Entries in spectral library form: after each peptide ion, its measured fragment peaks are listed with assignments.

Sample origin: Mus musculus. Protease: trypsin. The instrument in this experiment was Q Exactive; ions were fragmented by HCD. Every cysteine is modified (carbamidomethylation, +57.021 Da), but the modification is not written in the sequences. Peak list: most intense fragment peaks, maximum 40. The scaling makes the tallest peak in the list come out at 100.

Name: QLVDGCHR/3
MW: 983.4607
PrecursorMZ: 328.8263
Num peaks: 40
70.065 96
72.081 100 imm V
84.045 24 imm Q-NH3
84.081 14
86.097 64 imm L/I
88.039 13 imm D
101.071 11 a1
104.107 9
110.071 18 imm H
112.087 72 imm R-NH3
115.086 38
116.016 9
120.080 7
129.102 10
133.042 12 imm C(cam)
143.117 7
156.592 7 y2^2+
157.108 24 y1-H2O
173.092 8
175.118 37 y1
196.144 25
197.128 38
204.124 40
204.137 14
211.118 16
215.102 7 internal-VD
224.138 18 b2-H2O
236.607 8 y3^2+
265.117 30 y4^2+
298.842 12
301.197 33
302.874 9
312.177 29 y2
313.626 7 y5-H2O^2+
322.631 30 y5^2+
323.206 11 b3-H2O
438.234 10 b4-H2O
472.206 7 y3
529.228 26 y4
644.255 32 y5
Probability correct: 99%